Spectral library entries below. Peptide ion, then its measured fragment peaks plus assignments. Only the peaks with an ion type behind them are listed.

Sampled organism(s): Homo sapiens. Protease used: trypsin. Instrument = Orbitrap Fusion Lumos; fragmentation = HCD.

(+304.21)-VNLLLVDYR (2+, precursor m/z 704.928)
136.076 3 imm(Y)
158.092 2 y1-NH3+
175.119 8 y1+
305.214 4 tag ion
321.156 6 y2-NH3+
338.182 100 y2+
341.218 2 NLL internal
376.288 4 a1+
404.283 9 b1+
436.182 2 y3-NH3+
453.208 2 y3+
518.326 6 b2+
552.279 2 y4+
603.416 3 a3+
631.410 12 b3+
665.362 2 y5+
695.925 2 p-H2O++
696.417 2 p-NH3++
716.498 1 a4+
744.495 15 b4+
778.446 3 y6+
857.578 11 b5+
891.530 3 y7+
956.646 5 b6+
988.546 1 y8-NH3+
1005.573 9 y8+
1054.644 2 b7-NH3+
1071.673 22 b7+
How sure: 99%

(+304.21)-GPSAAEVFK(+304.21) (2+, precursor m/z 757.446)
120.081 6 imm(F)
272.124 5 AAE internal
305.214 51 tag ion
334.241 5 a1+
362.236 52 b1+
451.320 87 y1+
456.209 7 PSAAE internal
546.321 22 b3+
589.364 12 a4+
598.389 77 y2+
617.358 43 b4+
688.395 29 b5+
697.457 40 y3+
748.442 22 p-H2O++
789.444 11 a6+
808.491 5 y4-H2O+
817.437 100 b6+
826.500 32 y4+
888.510 17 a7+
897.536 40 y5+
916.506 86 b7+
968.573 13 y6+
1035.578 13 a8+
1063.574 54 b8+
1152.658 57 y8+
How sure: 99%

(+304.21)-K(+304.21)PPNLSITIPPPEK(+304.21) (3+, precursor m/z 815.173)
167.118 2 PP-CO internal
195.113 2 PP internal
305.214 6 tag ion
309.155 1 PPN internal
339.211 10 y3++
369.262 3 b1++
387.738 37 y4++
421.208 2 PPPE internal
422.239 2 PPNL internal
436.264 33 y5++
451.320 16 y1+
509.272 2 PPNLS internal
523.336 7 b4++
579.878 10 b5++
580.362 3 y2+
614.389 6 b6-H2O++
622.355 2 PPNLSI internal
623.394 27 b6++
670.932 10 b7-H2O++
677.415 42 y3+
679.937 23 b7++
709.524 3 a1+
721.455 62 b8-H2O++
730.460 54 b8++
737.517 34 b1+
774.468 48 y4+
777.996 14 b9-H2O++
787.002 4 b9++
853.508 1 y5-H2O+
871.521 100 y5+
984.606 3 y6+
1085.646 1 y7+
1158.748 2 b5+
1245.786 1 b6+
1285.778 1 y9+
1286.784 2 y9+ isotope
1358.863 2 b7+
1441.901 2 b8-H2O+
1459.912 7 b8+
1545.002 2 a9+
1554.986 4 b9-H2O+
1572.997 4 b9+
How sure: 99%

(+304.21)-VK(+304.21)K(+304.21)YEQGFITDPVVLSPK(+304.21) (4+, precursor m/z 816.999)
157.097 2 SP-CO internal
169.133 8 PV-CO internal
185.092 2 SP internal
185.165 4 VL-CO internal
197.128 8 PV internal
201.123 2 LS internal
213.159 2 VL internal
274.690 32 y2++
296.197 5 PVV internal
300.192 3 VLS internal
305.215 3 tag ion
312.155 3 DPV internal
314.134 2 TDP internal
318.206 4 y3++
404.283 2 b1+
411.223 2 DPVV internal
451.320 25 y1+
548.373 100 y2+
563.690 3 b6+++
564.023 3 b6+++ isotope
582.697 3 b7+++
617.392 4 y3-H2O+
631.719 20 b8+++
634.947 2 b3++
635.405 45 y3+
669.414 16 b9+++
703.097 8 b10+++
703.431 13 b10+++ isotope
730.479 2 y4-H2O+
741.438 98 b11+++
748.488 24 y4+
773.789 23 b12+++
780.999 3 b5++
806.812 23 b13+++
839.835 2 b14+++
845.029 3 b6++
845.531 4 b6++ isotope
847.557 10 y5+
873.542 4 b7++
947.074 17 b8++
1003.616 10 b9++
1004.117 17 b9++ isotope
1043.678 4 y7+
1045.635 3 b10-NH3++
1054.142 7 b10++
1102.650 4 b11-H2O++
1111.653 42 b11++
1160.181 2 b12++
1209.714 9 b13++
1210.215 16 b13++ isotope
1259.252 4 b14++
1431.954 2 b4+
How sure: 99%

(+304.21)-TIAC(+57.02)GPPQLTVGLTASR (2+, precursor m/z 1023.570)
175.119 18 y1+
262.151 7 y2+
305.214 20 tag ion
323.172 7 PPQ internal
333.188 8 y3+
378.267 7 a1+
406.262 70 b1+
434.236 10 y4+
491.351 9 a2+
501.336 17 b2-H2O+
519.346 60 b2+
562.387 9 a3+
590.383 52 b3+
604.341 29 y6+
703.409 14 y7+
722.418 13 a4+
750.414 41 b4+
804.457 16 y8+
807.435 47 b5+
917.538 16 y9+
1014.565 28 p-H2O++
1129.595 21 b8+
1142.651 26 y11+
1222.685 7 y12-NH3+
1239.704 71 y12+
1242.681 7 b9+
1279.708 6 y13-NH3+
1296.725 86 y13+
1442.800 7 b11+
1456.756 75 y14+
1527.793 100 y15+
1640.877 52 y16+
How sure: 99%